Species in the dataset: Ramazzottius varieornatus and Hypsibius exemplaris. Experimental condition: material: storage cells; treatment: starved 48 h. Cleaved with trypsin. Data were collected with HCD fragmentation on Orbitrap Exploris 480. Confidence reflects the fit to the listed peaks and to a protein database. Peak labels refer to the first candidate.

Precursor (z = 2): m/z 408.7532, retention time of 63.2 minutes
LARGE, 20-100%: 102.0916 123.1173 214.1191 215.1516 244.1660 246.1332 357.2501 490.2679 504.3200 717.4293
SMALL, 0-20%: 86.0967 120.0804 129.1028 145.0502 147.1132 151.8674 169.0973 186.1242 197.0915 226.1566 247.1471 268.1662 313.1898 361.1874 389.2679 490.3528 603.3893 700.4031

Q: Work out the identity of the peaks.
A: 147.1132 y1 | 244.1660 y2 | 357.2501 y3 | 504.3200 y4 | 603.3893 y5 | 717.4293 y6 | 214.1191 b2 | 313.1898 b3 | 129.1028 y1-H2O | 226.1566 y2-H2O | 700.4031 y6-NH3 | 197.0915 b2-NH3 | 186.1242 a2 | 247.1471 int. VF | 361.1874 int. NVF | 86.0967 Imm-L/I | 120.0804 Imm-F

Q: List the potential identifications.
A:
- VNVFLPK - confident, 99%

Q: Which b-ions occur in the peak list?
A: b2 and b3.

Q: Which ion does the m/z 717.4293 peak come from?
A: m/z 717.4293: y6, the last 6 residues (NVFLPK), charge 1+.

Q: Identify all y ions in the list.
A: y1, y2, y3, y4, y5 and y6.

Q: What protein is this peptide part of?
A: Serpin B9 (BV898_06175, A0A1W0WXI4, Hypsibius exemplaris), residues 283 to 289; number of other genes with the same peptide: 1.